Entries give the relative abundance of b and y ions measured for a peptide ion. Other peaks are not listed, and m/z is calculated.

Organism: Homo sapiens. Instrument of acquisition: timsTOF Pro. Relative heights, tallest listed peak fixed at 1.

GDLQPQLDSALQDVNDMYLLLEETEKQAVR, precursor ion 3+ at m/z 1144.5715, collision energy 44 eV
414.198 [1.00] b4
752.394 [0.62] b7
831.468 [0.22] y7
867.421 [0.35] b8
954.453 [0.55] b9
1202.638 [0.60] y10
1204.112 [0.50] y20²⁺
1340.660 [0.58] y23²⁺
1509.758 [0.43] y26²⁺

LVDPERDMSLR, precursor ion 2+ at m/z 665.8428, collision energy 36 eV
506.276 [0.66] y4
554.282 [1.00] b5
621.302 [0.88] y5
825.410 [0.82] b7
1043.483 [0.63] b9
1118.526 [0.76] y9

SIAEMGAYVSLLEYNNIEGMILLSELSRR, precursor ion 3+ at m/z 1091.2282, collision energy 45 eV
401.203 [1.00] b4
487.293 [0.99] y8²⁺
532.244 [0.29] b5
589.265 [0.69] b6
660.302 [0.20] b7
702.387 [0.64] y12²⁺
823.365 [0.35] b8
922.434 [0.53] b9
954.504 [0.62] y16²⁺
1019.025 [0.63] y17²⁺
1075.567 [0.10] y18²⁺
1122.550 [0.51] b11
1132.109 [0.90] y19²⁺
1175.625 [0.21] y20²⁺
1306.691 [0.78] y22²⁺
1342.210 [0.58] y23²⁺
1500.762 [0.50] y26²⁺
1516.852 [0.07] y13
1536.281 [0.17] y27²⁺

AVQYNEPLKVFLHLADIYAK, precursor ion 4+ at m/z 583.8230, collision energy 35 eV
218.150 [0.92] y2
381.213 [1.00] y3
494.297 [0.41] y4
609.324 [0.57] y5
645.348 [0.79] b11²⁺
680.361 [0.25] y6
793.445 [0.66] y7
879.003 [0.46] y15²⁺
930.504 [0.68] y8
1043.588 [0.22] y9
1142.620 [0.46] b10
1190.657 [0.38] y10
1289.725 [0.28] y11
1417.820 [0.20] y12